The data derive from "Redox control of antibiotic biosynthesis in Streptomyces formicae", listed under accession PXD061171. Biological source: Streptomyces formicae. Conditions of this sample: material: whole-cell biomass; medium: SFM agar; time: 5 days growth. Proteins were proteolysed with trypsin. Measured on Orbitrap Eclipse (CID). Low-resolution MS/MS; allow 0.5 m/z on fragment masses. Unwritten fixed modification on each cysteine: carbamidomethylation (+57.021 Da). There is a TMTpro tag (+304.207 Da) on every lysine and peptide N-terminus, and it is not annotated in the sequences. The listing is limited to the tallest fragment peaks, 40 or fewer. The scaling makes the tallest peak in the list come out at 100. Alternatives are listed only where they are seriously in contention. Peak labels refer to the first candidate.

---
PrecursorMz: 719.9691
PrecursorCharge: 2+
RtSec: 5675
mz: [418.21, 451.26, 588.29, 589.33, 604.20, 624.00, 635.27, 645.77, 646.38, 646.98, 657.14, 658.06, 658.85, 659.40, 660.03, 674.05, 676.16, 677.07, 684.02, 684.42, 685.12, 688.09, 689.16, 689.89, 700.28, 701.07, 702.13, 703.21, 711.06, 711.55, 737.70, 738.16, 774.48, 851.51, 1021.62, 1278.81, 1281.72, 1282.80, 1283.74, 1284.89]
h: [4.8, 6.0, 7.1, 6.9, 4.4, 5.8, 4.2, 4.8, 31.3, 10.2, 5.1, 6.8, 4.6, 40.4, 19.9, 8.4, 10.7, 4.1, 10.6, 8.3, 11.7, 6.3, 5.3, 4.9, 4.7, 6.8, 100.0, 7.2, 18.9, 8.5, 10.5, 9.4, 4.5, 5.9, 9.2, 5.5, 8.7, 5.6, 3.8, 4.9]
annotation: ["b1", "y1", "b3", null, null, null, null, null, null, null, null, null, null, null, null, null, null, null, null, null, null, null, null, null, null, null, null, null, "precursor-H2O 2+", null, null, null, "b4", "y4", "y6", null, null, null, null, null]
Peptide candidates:
1. IGLWTLK	90%
Mods: only the fixed ones
Calculated monoisotopic mass: 1437.9205 Da
Matched intensity: 13%
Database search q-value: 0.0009
From protein: non-specific serine/threonine protein kinase (KY5_4864, A0A291QE35)
Residues: 151-157
Order taken from the database: G2-L3, T5-L6